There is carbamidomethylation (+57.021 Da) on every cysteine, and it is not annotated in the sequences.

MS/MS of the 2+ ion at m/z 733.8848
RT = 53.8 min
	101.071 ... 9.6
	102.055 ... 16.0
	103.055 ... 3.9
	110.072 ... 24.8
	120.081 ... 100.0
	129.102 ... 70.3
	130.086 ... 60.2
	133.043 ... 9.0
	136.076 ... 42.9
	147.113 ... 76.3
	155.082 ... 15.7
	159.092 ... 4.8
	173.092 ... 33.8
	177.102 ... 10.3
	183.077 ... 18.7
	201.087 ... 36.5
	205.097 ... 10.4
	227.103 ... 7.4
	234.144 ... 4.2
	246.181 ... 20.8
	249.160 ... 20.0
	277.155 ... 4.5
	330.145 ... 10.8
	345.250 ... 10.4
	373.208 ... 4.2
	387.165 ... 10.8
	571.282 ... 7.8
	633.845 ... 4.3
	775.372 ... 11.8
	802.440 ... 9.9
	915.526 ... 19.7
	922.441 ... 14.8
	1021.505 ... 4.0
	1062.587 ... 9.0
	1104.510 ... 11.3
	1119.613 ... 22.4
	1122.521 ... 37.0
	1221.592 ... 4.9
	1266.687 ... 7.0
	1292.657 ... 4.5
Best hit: EAFGFIERGDVVK (confidence 99%)
Bonds covered: 8 of 12
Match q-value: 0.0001
Organism: Mus musculus
Residues the ladder does not order: E1-A2, E7-D10
Labelled peaks:
147.113	y(1)
246.181	y(2)
345.250	y(3)
802.440	y(7)
915.526	y(8)
1062.587	y(9)
1119.613	y(10)
1266.687	y(11)
633.845	y(11) 2+
201.087	b(2)
1122.521	b(10)
1221.592	b(11)
129.102	y(1)-H2O
130.086	y(1)-NH3
183.077	b(2)-H2O
330.145	b(3)-H2O
387.165	b(4)-H2O
1104.510	b(10)-H2O
102.055	a(1)
173.092	a(2)
177.102	int FG-CO
205.097	int FG
120.081	imm. F

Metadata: The sample was obtained from Mus musculus. Recorded for this sample: fraction: SAX fraction pH 3. Protein digestion was performed with trypsin. Fragmentation used: HCD.